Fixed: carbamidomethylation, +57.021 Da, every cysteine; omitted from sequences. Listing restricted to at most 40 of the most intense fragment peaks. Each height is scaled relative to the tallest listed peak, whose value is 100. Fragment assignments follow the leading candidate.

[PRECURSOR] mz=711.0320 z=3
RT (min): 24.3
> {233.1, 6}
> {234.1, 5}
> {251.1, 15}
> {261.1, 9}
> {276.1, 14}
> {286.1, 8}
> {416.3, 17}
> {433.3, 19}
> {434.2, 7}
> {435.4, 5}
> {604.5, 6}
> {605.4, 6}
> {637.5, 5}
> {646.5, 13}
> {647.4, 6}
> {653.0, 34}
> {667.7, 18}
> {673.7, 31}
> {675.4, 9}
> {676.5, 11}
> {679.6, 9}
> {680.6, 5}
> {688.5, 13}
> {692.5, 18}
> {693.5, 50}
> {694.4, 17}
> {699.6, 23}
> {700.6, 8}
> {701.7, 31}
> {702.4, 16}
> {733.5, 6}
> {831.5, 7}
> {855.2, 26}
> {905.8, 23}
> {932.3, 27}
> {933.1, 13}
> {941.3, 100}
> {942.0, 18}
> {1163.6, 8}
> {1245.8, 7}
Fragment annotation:
* 941.3 = y17++
* 653.0 = b18+++
* 673.7 = y18+++
* 855.2 = y15++
* 905.8 = y16++
* 416.3 = y3-H2O+
* 251.1 = b2+
* 261.1 = b5++
* 1163.6 = y10+
* 831.5 = y7-NH3+
* 233.1 = b2-H2O+
* 733.5 = y6+
Peptide call: IHATPVLHVNSNDVEACVR
Assignment confidence: 90%
Calculated mass: 2130.0640 Da
Precursor mass error: +4.8 ppm
Explained intensity: 42%
Protein: 2-oxoglutarate dehydrogenase subunit, putative (Tb11.47.0004, Q387A7)
Residues: 440-458
Species: Trypanosoma brucei
Order not fixed by the main ion series: V6-V9, N10-D13, V14-V18

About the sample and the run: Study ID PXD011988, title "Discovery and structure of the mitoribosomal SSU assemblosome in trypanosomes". This sample is of Trypanosoma brucei brucei TREU927 origin. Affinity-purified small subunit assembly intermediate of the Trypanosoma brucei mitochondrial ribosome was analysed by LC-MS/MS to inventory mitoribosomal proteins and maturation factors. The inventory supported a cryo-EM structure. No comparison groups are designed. Sample details: strain: TREU927; material: affinity-purified mitoribosomal small subunit assembly intermediate. Cleaved with trypsin. The peptides were measured on LTQ Orbitrap Elite. Fragment tolerance: 0.5 m/z.